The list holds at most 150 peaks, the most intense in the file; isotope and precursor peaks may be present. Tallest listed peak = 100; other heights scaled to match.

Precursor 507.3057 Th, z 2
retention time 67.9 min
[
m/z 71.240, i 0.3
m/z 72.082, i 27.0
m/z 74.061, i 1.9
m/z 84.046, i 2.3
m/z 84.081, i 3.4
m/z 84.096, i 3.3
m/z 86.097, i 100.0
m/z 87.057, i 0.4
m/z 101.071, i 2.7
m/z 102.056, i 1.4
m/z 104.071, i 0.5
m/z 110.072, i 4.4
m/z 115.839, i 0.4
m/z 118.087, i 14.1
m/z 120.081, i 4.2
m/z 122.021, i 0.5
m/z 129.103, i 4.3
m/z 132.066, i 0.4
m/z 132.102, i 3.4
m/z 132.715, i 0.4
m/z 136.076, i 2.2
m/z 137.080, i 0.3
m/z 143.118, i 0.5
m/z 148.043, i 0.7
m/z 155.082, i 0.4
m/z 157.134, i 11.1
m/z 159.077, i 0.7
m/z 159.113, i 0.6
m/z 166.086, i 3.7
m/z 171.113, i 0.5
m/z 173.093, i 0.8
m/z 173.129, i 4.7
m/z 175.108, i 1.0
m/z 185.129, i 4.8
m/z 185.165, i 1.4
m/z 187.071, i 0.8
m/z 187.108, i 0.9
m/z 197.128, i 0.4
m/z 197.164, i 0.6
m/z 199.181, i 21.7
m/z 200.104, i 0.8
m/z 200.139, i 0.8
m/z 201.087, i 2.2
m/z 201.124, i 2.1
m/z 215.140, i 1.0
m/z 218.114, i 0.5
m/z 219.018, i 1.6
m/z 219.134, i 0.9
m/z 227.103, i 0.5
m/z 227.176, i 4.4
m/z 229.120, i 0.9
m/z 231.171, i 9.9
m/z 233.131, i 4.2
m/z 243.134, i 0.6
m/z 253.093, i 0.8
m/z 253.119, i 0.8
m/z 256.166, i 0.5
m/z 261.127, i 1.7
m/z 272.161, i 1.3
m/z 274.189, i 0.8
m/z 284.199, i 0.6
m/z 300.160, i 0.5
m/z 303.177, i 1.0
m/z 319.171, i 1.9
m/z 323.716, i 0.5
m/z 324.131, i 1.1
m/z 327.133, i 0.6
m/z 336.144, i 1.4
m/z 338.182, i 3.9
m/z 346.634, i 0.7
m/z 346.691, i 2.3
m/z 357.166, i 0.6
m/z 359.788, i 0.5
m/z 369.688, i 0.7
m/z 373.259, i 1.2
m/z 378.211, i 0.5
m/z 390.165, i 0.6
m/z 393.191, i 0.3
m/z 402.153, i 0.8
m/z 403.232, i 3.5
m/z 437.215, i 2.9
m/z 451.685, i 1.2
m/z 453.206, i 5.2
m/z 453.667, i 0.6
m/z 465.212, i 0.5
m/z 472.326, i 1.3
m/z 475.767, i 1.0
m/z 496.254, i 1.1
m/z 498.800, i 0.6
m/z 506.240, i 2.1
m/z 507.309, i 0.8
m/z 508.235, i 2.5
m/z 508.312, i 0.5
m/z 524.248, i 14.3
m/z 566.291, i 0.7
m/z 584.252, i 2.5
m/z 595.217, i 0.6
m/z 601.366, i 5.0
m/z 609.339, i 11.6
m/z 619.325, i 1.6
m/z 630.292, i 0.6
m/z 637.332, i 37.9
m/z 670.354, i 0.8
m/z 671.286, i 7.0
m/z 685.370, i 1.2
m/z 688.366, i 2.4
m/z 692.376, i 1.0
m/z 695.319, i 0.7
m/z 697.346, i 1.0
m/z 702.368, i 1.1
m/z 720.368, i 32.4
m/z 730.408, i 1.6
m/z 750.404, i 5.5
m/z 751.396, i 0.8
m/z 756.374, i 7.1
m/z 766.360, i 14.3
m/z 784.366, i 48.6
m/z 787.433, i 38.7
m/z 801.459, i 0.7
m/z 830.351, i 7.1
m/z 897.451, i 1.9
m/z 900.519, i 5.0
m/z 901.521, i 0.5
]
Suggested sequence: LLGEEVVRV (prob. 0.99)
Molecular formula: C45H80N12O14
Calculated mass: 1012.5917 Da
Precursor error: +5.1 ppm
Intensity explained: 40%
Backbone bonds with an ion: 8 of 8
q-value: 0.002
Order not fixed by the main ion series: none
Fragment assignments: 72.082 Imm-V, 84.046 Imm-E-H2O, 86.097 Imm-L/I, 102.056 Imm-E, 118.087 y(1), 143.118 internal-LG-CO, 159.077 internal-GE-CO, 171.113 internal-LG, 187.071 internal-GE, 199.181 a(2), 227.176 b(2), 229.120 internal-EV, 274.189 y(2), 284.199 b(3), 373.259 y(3), 472.326 y(4), 601.366 y(5), 730.408 y(6), 787.433 y(7), 900.519 y(8), 901.521 y(8) M+1
Likely co-fragmented peptide: SLHDAIM[+15.9949]IV (2+), giving 201.124 b(2), 231.171 y(2), 338.182 b(3), 524.248 b(5), 637.332 b(6), 784.366 b(7), 897.451 b(8)

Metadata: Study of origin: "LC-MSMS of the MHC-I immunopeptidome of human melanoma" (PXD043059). This one is from Homo sapiens. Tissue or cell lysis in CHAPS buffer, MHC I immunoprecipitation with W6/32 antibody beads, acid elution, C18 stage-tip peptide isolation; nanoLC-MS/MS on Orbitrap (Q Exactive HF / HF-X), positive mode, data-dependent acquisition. Sample conditions: extract: MHC class I immunoprecipitated peptides. The peptides went into the measurement without being digested by a protease.